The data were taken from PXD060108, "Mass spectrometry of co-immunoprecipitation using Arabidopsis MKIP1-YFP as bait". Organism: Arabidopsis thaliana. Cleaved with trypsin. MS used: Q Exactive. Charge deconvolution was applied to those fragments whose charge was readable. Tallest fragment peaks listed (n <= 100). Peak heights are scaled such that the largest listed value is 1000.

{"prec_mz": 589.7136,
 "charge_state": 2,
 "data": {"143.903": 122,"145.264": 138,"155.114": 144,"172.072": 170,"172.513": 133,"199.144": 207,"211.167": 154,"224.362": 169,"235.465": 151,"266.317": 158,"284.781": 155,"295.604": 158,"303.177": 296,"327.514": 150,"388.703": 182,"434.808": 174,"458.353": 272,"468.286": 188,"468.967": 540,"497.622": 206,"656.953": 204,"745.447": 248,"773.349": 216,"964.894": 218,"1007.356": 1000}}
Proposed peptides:
1. GNDDDDDEQR [60%]
Precursor neutral mass: 1177.413 Da
Peak identities:
  172.07 b2+
  303.18 y2+
  1007.36 y8+